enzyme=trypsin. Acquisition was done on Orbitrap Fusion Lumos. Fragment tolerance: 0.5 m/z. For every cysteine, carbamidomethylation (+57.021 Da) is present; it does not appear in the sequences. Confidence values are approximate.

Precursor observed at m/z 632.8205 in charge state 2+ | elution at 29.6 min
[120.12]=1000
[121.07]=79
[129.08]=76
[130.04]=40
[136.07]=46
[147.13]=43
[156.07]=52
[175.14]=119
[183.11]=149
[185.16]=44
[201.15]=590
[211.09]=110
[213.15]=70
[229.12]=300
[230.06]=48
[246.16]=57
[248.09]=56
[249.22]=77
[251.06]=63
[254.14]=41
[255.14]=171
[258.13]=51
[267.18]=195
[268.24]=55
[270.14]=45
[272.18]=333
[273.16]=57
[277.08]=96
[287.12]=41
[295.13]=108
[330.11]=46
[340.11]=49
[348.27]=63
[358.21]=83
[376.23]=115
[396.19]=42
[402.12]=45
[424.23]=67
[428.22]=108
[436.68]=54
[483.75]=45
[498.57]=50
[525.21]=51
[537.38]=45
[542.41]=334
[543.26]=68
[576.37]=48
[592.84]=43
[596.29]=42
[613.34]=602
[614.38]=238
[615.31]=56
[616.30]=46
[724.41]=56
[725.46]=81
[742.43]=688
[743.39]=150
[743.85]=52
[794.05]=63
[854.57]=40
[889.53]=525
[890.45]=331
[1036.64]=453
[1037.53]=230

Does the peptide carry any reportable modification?
No, nothing to report.

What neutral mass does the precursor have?
1263.626 Da, calculated as (m/z − 1.00728) × 2.

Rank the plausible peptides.
EVFFEANGVPR
Probability: 99%

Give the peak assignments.
120.12 -> F immonium; 175.14 -> y1; 201.15 -> a2; 211.09 -> b2-H2O; 229.12 -> b2; 254.14 -> y2-H2O; 255.14 -> y2-NH3; 272.18 -> y2; 348.27 -> a3; 358.21 -> b3-H2O; 376.23 -> b3; 428.22 -> y4; 525.21 -> y5-NH3; 542.41 -> y5; 543.26 -> y5 isotope; 596.29 -> y6-NH3; 613.34 -> y6; 614.38 -> y6 isotope; 724.41 -> y7-H2O; 725.46 -> y7-NH3; 742.43 -> y7; 743.39 -> y7 isotope; 889.53 -> y8; 890.45 -> y8 isotope; 1036.64 -> y9; 1037.53 -> y9 isotope

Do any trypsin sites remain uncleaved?
The peptide contains none.